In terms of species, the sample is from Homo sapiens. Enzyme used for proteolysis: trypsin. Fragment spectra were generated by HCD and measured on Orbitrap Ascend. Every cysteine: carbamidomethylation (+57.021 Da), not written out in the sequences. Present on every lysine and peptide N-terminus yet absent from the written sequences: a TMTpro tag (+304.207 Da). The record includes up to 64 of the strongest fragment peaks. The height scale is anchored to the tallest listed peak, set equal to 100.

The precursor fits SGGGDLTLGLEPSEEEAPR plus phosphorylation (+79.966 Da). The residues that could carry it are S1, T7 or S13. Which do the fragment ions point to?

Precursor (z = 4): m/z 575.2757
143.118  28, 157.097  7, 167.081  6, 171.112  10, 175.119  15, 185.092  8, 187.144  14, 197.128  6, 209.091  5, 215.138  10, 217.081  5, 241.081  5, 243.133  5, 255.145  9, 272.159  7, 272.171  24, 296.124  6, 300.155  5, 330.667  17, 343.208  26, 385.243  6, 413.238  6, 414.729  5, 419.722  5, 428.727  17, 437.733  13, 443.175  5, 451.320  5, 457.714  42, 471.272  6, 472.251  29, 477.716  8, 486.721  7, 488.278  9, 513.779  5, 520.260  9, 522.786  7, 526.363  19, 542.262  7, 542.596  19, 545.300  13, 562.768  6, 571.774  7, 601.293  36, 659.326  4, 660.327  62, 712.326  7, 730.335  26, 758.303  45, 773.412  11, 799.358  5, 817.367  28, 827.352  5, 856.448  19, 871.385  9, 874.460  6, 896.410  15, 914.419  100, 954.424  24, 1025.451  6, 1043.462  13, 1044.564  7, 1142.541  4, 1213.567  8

The position is S1, as in S[Phospho]GGGDLTLGLEPSEEEAPR. b_5 at 758.303 and b_6 at 871.385 can be explained by S1 but not by T7. The assignment to S1 agrees with y_8++ at 457.714, b_5 at 758.303 and y_8 at 914.419, while the assignment to S13 does not.

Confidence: confident
Fragment assignments: 143.118 [LG-CO internal] | 157.097 [PS-CO internal] | 167.081 [PS-H2O internal] | 171.112 [LG internal] | 175.119 [y_1] | 185.092 [PS internal] | 187.144 [LT-CO internal] | 197.128 [LT-H2O internal] | 215.138 [LT internal] | 217.081 [SE internal] | 243.133 [LE internal] | 255.145 [y_2-NH3] | 272.159 [TLG internal] | 272.171 [y_2] | 300.155 [GLE internal] | 343.208 [y_3] | 385.243 [LTLG internal] | 413.238 [LGLE internal] | 443.175 [EPSE internal] | 457.714 [y_8++] | 472.251 [y_4] | 488.278 [b_3-H3PO4] | 545.300 [b_4-H3PO4] | 601.293 [y_5] | 660.327 [b_5-H3PO4] | 712.326 [y_6-H2O] | 730.335 [y_6] | 758.303 [b_5] | 773.412 [b_6-H3PO4] | 799.358 [y_7-H2O] | 817.367 [y_7] | 871.385 [b_6] | 874.460 [b_7-H3PO4] | 896.410 [y_8-H2O] | 914.419 [y_8] | 954.424 [b_7-H2O] | 1025.451 [y_9-H2O] | 1043.462 [y_9] | 1044.564 [b_9-H3PO4] | 1142.541 [b_9] | 1213.567 [y_11]